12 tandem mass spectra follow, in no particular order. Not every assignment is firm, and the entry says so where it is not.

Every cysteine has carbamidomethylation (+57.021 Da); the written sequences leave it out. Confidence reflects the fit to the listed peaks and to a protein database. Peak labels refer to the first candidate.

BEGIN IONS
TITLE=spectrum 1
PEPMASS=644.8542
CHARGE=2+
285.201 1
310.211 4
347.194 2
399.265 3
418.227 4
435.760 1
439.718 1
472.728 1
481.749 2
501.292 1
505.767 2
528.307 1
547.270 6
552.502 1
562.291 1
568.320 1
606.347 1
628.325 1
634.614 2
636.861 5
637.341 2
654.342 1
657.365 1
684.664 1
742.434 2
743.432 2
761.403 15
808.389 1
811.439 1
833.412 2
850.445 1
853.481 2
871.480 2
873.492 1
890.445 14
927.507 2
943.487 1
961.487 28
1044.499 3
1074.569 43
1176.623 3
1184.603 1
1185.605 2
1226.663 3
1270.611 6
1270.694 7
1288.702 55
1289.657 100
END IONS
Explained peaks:
347.194  y3 +EAK
418.227  y4 +A
547.270  y5 +E
761.403  y6 +K(+86.04)
890.445  y7 +E
961.487  y8 +A
1074.569  y9 +I
399.265  b4
528.307  b5 +E
742.434  b6 +K(+86.04)
871.480  b7 +E
943.487  y8-H2O
472.728  y8-NH3++
310.211  b3-H2O
853.481  b7-H2O
1288.702  precursor
Possible identities:
1. LTIAEK(+86.04)EAEAK [probable]

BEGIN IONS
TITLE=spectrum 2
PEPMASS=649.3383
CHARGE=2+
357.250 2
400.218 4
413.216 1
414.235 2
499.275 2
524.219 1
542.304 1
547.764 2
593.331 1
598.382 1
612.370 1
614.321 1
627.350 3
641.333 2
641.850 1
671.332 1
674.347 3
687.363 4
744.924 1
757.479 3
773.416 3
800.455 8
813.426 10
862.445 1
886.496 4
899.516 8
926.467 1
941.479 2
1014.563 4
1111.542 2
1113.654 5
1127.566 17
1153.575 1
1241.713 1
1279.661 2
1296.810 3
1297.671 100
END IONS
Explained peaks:
413.216  y3 +HEK
627.350  y4 +K(+86.04)
813.426  y5 +W
941.479  y6 +Q
1127.566  y7 +W
671.332  b5
1297.671  precursor
Possible identities:
1. AVWQWK(+86.04)HEK [probable]

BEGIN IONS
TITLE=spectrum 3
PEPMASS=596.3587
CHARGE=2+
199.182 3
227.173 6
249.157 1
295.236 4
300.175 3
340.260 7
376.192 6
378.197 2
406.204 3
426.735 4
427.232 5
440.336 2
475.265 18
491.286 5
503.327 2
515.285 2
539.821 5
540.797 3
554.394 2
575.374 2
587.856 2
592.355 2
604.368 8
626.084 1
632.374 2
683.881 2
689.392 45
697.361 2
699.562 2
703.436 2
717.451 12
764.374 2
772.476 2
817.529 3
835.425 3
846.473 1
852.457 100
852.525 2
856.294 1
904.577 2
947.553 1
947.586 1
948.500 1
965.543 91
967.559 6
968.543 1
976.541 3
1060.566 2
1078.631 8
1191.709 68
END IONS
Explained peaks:
376.192  y3 +SNR
475.265  y4 +V
689.392  y5 +K(+86.04)
852.457  y6 +Y
426.735  y6++
965.543  y7 +I
1078.631  y8 +L
539.821  y8++
227.173  b2 +LL
340.260  b3 +I
503.327  b4 +Y
717.451  b5 +K(+86.04)
835.425  y6-NH3
948.500  y7-NH3
199.182  a2
587.856  precursor-NH3++
1191.709  precursor
491.286  int IYK(+86.04)
515.285  int K(+86.04)VSN
604.368  int LIYK(+86.04)
Possible identities:
1. LLIYK(+86.04)VSNR [probable]

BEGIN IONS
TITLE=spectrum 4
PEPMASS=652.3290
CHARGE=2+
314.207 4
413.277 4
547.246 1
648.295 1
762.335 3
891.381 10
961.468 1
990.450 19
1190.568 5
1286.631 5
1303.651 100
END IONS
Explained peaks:
547.246  y4
648.295  y5 +T
762.335  y6 +N
891.381  y7 +E
990.450  y8 +V
1190.568  y9 +K(+72.02)
314.207  b2 +IK(+72.02)
413.277  b3 +V
1303.651  precursor
Possible identities:
1. IK(+72.02)VENTEENR [probable]

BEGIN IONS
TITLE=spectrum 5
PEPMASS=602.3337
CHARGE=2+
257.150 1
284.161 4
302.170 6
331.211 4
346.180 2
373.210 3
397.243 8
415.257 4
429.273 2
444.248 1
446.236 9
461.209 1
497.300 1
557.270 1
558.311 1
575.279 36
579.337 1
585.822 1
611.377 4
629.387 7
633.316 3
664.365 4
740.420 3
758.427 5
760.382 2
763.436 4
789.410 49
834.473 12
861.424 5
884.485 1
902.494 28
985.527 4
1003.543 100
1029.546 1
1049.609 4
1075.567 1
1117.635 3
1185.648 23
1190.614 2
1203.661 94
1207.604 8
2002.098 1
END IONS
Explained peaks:
331.211  y3 +GVR
446.236  y4 +D
575.279  y5 +E
789.410  y6 +K(+86.04)
902.494  y7 +L
1003.543  y8 +T
302.170  b3 +SIT
415.257  b4 +L
629.387  b5 +K(+86.04)
758.427  b6 +E
1029.546  b9 +DGV
557.270  y5-H2O
884.485  y7-H2O
985.527  y8-H2O
284.161  b3-H2O
397.243  b4-H2O
611.377  b5-H2O
740.420  b6-H2O
1203.661  precursor
429.273  int TLK(+86.04)
558.311  int TLK(+86.04)E
Possible identities:
1. SITLK(+86.04)EDGVR [probable]

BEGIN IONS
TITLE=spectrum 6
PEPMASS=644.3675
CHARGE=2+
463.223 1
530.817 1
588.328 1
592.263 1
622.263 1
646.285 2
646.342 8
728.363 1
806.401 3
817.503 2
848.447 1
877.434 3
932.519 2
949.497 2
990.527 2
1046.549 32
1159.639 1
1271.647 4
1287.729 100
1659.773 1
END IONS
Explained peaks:
848.447  y6
949.497  y7 +T
1046.549  y8 +P
1159.639  y9 +I
1287.729  precursor
Possible identities:
1. KIPTWKETAK(+86.04) [outside chance]
2. KIPTWK(+86.04)ETAK [outside chance]

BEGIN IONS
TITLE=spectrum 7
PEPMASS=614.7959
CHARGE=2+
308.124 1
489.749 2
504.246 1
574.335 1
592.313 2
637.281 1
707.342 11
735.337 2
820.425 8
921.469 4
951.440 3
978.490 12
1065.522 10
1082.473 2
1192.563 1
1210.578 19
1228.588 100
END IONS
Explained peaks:
592.313  y4
707.342  y5 +D
820.425  y6 +L
921.469  y7 +T
978.490  y8 +G
489.749  y8++
1065.522  y9 +S
308.124  b3 +YSG
637.281  b6 +TLD
1082.473  b9 +CAK(+86.04)
504.246  b5-H2O
1228.588  precursor
Possible identities:
1. YSGTLDCAK(+86.04)K [probable]

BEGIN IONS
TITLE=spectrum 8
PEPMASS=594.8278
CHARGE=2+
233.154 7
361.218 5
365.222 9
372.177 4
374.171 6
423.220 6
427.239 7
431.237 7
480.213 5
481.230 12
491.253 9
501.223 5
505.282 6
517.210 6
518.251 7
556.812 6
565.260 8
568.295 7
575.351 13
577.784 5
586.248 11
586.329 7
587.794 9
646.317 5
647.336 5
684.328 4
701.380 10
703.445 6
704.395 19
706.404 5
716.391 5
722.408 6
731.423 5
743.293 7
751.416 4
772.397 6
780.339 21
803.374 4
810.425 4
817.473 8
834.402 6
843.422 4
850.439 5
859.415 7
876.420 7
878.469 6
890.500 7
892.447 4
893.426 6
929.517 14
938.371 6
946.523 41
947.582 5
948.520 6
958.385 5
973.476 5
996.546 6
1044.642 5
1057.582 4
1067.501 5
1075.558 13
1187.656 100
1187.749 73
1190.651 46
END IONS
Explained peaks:
361.218  y3 +VSR
575.351  y4 +K(+86.04)
704.395  y5 +E
817.473  y6 +L
946.523  y7 +E
1075.558  y8 +E
372.177  b3 +LEE
810.425  b6-H2O
Possible identities:
1. LEELEK(+86.04)VSR [probable]

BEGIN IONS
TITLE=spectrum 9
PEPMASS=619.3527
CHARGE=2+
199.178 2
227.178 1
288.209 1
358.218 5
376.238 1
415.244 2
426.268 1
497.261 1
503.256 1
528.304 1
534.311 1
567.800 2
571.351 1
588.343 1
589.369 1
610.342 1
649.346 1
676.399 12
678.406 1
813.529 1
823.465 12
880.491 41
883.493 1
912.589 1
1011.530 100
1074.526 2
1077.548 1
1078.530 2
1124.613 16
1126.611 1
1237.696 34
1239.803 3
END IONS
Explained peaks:
589.369  y4
676.399  y5 +S
823.465  y6 +F
880.491  y7 +G
1011.530  y8 +M
1124.613  y9 +I
227.178  b2 +II
358.218  b3 +M
415.244  b4 +G
649.346  b6 +FS
571.351  y4-H2O
497.261  y8-H2O++
199.178  a2
610.342  precursor-H2O++
1237.696  precursor
Possible identities:
1. IIMGFSK(+86.04)SLR [probable]

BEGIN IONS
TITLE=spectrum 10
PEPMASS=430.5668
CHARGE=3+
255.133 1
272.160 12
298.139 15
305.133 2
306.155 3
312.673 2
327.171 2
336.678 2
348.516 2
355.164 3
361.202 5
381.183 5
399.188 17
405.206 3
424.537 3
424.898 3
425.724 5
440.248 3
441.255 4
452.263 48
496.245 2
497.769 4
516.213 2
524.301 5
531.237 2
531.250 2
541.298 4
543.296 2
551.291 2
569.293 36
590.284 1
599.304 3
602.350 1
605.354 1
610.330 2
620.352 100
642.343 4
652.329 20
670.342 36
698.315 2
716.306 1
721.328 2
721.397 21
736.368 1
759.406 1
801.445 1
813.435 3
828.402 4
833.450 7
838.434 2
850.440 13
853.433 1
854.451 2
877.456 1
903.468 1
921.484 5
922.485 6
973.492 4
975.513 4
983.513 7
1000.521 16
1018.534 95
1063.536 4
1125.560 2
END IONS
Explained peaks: none made
Possible identities: none found

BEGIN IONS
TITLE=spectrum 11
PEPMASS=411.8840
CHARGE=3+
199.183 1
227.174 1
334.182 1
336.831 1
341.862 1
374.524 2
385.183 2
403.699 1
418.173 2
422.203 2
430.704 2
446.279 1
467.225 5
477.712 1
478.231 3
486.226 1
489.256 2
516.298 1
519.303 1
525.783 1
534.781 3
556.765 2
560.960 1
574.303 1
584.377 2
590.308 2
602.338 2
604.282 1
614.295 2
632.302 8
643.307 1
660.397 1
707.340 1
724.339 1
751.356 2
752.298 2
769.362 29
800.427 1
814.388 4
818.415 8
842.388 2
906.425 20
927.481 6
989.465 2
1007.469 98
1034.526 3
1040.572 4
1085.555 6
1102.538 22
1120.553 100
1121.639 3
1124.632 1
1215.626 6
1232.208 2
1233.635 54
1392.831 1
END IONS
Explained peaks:
418.173  y3 +DHF
632.302  y4 +K(+86.04)
769.362  y5 +H
385.183  y5++
906.425  y6 +H
1007.469  y7 +T
1120.553  y8 +L
227.174  b2 +LL
602.338  b5 +THH
534.781  b8++ +K(+86.04)DH
614.295  y4-H2O
751.356  y5-H2O
989.465  y7-H2O
1102.538  y8-H2O
525.783  b8-H2O++
199.183  a2
1233.635  precursor
467.225  int HK(+86.04)D
489.256  int HHK(+86.04)
604.282  int HHK(+86.04)D
Possible identities:
1. LLTHHK(+86.04)DHF [probable]

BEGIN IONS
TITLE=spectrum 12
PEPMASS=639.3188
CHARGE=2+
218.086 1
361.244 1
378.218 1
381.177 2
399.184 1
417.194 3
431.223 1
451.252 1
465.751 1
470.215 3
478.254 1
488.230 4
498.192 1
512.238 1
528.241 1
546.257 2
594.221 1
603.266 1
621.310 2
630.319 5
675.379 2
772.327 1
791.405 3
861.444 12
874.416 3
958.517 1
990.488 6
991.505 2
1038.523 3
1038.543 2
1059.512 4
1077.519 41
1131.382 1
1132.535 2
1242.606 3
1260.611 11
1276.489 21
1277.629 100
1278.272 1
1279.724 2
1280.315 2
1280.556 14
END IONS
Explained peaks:
361.244  y2 +K(+86.04)K
675.379  y4 +WQ
861.444  y6 +AD
431.223  y6++
990.488  y7 +E
1077.519  y8 +S
417.194  b4
488.230  b5 +A
603.266  b6 +D
1059.512  y8-H2O
399.184  b4-H2O
630.319  precursor-H2O++
1277.629  precursor
Possible identities:
1. SLSEADWQK(+86.04)K [favoured]
2. SLSEADWQKK(+86.04) [outside chance]

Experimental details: This one is from Mus musculus. Kidney tissue ground in liquid nitrogen and lysed in 8 M urea with deacetylase inhibitors (NAM, TSA). Proteins reduced with DTT, alkylated with iodoacetamide and digested with trypsin. Lactyl-lysine peptides enriched, analysed by LC-MS/MS on a timsTOF Pro. Protein digestion was performed with trypsin. The mass spectrometer used for acquisition was timsTOF Pro. Fragments with a clear isotope pattern were recalculated as singly charged ions.